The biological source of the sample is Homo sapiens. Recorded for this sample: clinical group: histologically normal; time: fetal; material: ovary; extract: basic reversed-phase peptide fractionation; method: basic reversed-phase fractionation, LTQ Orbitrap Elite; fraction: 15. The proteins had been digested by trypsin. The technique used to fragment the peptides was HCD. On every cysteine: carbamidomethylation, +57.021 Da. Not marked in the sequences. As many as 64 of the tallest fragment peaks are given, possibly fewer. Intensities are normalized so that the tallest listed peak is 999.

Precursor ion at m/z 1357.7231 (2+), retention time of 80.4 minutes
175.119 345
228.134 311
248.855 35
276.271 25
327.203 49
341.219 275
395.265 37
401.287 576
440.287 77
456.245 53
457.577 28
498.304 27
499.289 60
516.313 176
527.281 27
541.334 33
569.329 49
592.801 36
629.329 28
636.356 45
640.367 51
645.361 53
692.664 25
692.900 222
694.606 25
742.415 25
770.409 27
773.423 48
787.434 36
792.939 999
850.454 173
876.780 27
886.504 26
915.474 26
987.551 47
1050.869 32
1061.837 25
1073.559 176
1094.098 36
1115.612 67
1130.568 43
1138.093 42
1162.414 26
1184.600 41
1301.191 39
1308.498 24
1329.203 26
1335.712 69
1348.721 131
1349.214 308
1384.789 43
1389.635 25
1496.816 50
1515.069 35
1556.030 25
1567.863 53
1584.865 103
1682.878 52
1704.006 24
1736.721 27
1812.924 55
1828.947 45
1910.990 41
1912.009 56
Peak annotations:
mz,ion
175.119,y1 +R
401.287,y3 +LL
516.313,y4 +D
645.361,y5 +E
773.423,y6 +Q
987.551,y8 +TL
1115.612,y9 +Q
1384.789,y11 +LR
692.900,y11(2+)
1584.865,y13 +AE
792.939,y13(2+)
850.454,y14(2+) +D
1073.559,y18(2+)
1138.093,y19(2+) +E
1301.191,y22(2+) +NLV
228.134,b2 +LN
341.219,b3 +L
440.287,b4 +V
569.329,b5 +E
640.367,b6 +A
787.434,b7 +F
886.504,b8 +V
1130.568,b10 +ED
1828.947,b16
498.304,y4-H2O
499.289,y4-NH3
1496.816,y12-NH3
1682.878,y14-NH3
1910.990,y16-NH3
770.409,b7-NH3
541.334,a5
1348.721,precursor-H2O(2+)
1349.214,precursor-NH3(2+)
327.203,int NLV
456.245,int NLVE
1912.009,y16-NH3 M+1
Likeliest peptide: LNLVEAFVEDAELRQTLQEDLLR (confident)
Mods: none
Formula: C119H196N32O40
Monoisotopic mass: 2713.4287 Da
Bond coverage: 19 of 22
Protein: DNA mismatch repair protein Msh2 (MSH2, P43246)
Organism: Homo sapiens
Order not shown by the fragments: A11-E12, L13-R14